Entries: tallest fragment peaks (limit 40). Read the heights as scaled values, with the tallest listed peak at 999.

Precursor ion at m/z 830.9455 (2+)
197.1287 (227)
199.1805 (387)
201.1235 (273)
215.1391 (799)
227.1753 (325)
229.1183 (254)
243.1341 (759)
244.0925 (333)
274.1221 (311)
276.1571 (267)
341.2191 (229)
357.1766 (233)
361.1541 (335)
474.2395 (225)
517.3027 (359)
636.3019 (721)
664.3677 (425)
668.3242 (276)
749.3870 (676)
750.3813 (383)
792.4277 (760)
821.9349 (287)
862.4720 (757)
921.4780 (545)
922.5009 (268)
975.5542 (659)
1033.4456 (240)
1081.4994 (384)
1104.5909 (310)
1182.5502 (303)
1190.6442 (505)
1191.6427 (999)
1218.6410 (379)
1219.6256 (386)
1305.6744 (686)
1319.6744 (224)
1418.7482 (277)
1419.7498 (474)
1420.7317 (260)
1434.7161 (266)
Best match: Q(deam)LLSNELLLTQMEK 99%
PTMs: deamidation on Q1
Monoisotopic mass: 1659.8753 Da
Mass error: +0.7 ppm
Intensity explained: 56%
Cleavages seen: 9 of 13
Taxon: Homo sapiens
Fragment ions:
197.1287 (227) <none>
199.1805 (387) <int. LL-CO>
201.1235 (273) <int. LS>
215.1391 (799) <a2+>
227.1753 (325) <int. LL>
229.1183 (254) <none>
243.1341 (759) <b2+>
244.0925 (333) <int. NE>
274.1221 (311) <none>
276.1571 (267) <y2+>
341.2191 (229) <none>
357.1766 (233) <int. NEL>
361.1541 (335) <int. TQM>
474.2395 (225) <int. LTQM>
517.3027 (359) <none>
636.3019 (721) <y5+>
664.3677 (425) <none>
668.3242 (276) <b6-H2O+>
749.3870 (676) <y6+>
750.3813 (383) <none>
792.4277 (760) <none>
821.9349 (287) <parent-H2O++>
862.4720 (757) <y7+>
921.4780 (545) <none>
922.5009 (268) <none>
975.5542 (659) <y8+>
1033.4456 (240) <none>
1081.4994 (384) <none>
1104.5909 (310) <y9+>
1182.5502 (303) <none>
1190.6442 (505) <none>
1191.6427 (999) <none>
1218.6410 (379) <y10+>
1219.6256 (386) <none>
1305.6744 (686) <y11+>
1319.6744 (224) <none>
1418.7482 (277) <y12+>
1419.7498 (474) <y12+ 13C>
1420.7317 (260) <none>
1434.7161 (266) <none>

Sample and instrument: The sample material stems from Homo sapiens. Conditions of this sample: run type: fraction series; material: cell lysate tryptic digest; method: 2D SCX-RP UHPLC-MS/MS, long gradients; fraction: SCX 10 mM salt step. Protease for the digest: trypsin. Frag. method: HCD.